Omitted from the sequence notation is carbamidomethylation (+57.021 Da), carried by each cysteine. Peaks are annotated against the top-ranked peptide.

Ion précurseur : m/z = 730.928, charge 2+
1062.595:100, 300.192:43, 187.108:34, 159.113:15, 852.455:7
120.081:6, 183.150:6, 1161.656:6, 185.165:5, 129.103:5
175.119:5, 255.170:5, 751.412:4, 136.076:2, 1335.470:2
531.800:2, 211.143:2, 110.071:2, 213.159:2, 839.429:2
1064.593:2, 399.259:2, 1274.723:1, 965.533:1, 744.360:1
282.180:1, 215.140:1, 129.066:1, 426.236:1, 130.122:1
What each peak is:
y9: 1062.595
b3: 300.192
b2: 187.108
a2: 159.113
y7: 852.455
internal PL-28: 183.150
y10: 1161.656
internal VL-28: 185.165
y1: 175.119
y6: 751.412
imm(Y): 136.076
y9^2: 531.800
internal PL: 211.143
internal VL: 213.159
b4: 399.259
y8: 965.533
b3-18: 282.180
internal LT: 215.140
internal PLTN: 426.236
Hits:
1) SVLVPLTNSLYVR 99%
Explained intensity: 89%
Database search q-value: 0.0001
Neutral mass: 1459.841 Da
Order taken from the database: S1-V2, N8-V12

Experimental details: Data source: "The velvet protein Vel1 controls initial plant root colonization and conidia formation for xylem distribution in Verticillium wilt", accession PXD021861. This one is from Verticillium dahliae JR2. Experimental condition: strain: JR2; material: mycelium; medium: potato dextrose medium; time: 72 h growth; extract: GFP-Trap affinity pull-down. Enzyme: trypsin. Spectra were acquired on Q Exactive HF. Fragment m/z values are singly charged equivalents where a charge could be assigned, and as recorded otherwise.